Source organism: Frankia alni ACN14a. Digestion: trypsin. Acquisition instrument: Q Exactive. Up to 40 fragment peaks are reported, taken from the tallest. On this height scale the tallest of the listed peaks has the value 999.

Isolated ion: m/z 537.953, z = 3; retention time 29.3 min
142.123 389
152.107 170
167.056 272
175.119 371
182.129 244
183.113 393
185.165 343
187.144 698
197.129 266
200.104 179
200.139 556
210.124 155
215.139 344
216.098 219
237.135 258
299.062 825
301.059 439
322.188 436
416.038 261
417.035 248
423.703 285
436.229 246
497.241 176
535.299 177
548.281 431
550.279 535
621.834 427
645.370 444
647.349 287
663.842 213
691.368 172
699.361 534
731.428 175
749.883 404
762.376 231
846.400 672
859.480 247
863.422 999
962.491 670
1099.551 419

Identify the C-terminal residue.
Arginine, i.e. R.

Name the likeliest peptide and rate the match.
#1 LTAGAVHVTDVTNASR, 99%

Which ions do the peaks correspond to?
{"175.119": "y1", "548.281": "y5", "647.349": "y6", "762.376": "y7", "863.422": "y8", "962.491": "y9", "1099.551": "y10", "550.279": "y10++", "663.842": "y13++", "699.361": "y14++", "749.883": "y15++", "215.139": "b2", "846.400": "y8-NH3", "423.703": "y8-NH3++", "197.129": "b2-H2O", "731.428": "b8-H2O", "187.144": "a2", "200.104": "internal AGA", "216.098": "internal TN", "237.135": "internal VH"}

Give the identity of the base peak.
At m/z 863.422 the ion is y8, which denotes the last 8 residues (TDVTNASR), charge 1+.

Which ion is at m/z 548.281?
At m/z 548.281: y5, corresponding to the last 5 residues (TNASR), charge 1+.

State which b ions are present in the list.
b2.

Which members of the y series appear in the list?
y1, y5, y6, y7, y8, y9, y10, y13, y14 and y15.